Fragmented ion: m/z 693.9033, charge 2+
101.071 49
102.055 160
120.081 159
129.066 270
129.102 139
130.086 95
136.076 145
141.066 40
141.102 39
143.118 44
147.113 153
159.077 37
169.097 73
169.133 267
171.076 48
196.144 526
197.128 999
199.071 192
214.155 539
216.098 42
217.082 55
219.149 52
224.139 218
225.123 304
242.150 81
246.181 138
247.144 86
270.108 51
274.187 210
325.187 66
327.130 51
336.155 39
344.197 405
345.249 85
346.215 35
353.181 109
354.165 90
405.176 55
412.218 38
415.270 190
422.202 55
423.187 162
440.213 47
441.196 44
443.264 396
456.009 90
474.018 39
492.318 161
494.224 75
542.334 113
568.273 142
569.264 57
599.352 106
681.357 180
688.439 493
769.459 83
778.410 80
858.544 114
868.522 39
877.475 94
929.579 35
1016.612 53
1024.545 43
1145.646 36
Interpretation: QIESAGIPVFVVK
Confidence: 99%
Formula: C65H107N15O18
Monoisotopic mass: 1385.7919 Da
Mass error: +0.1 ppm
Share of listed intensity explained: 53%
Bonds covered: 9 of 12
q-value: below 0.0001
Order taken from the database: Q1-I2, G6-I7, P8-V9
Ions assigned:
a1 101.07
immonium E 102.06
immonium F 120.08
y1-H2O 129.10
y1-NH3 130.09
y1 147.11
a2 214.16
internal-SAG 216.10
b2-H2O 224.14
b2-NH3 225.12
b2 242.15
y2 246.18
internal-PVF 344.20
y3 345.25
internal-VFV 346.22
b3-H2O 353.18
b3-NH3 354.17
b4-H2O 440.21
b4-NH3 441.20
internal-PVFV 443.26
y4 492.32
internal-PVFVV 542.33
b6-H2O 568.27
b7-H2O 681.36
y6 688.44
b8-H2O 778.41
y8 858.54
b9-H2O 877.48
y9 929.58
y10 1016.61
b10-H2O 1024.55
y11 1145.65

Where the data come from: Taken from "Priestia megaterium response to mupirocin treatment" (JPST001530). organism=Priestia megaterium NBRC 15308 = ATCC 14581. Sample details: strain: NBRC 15308 (ATCC 14581). The proteins were cleaved with trypsin. Data acquired on Q Exactive.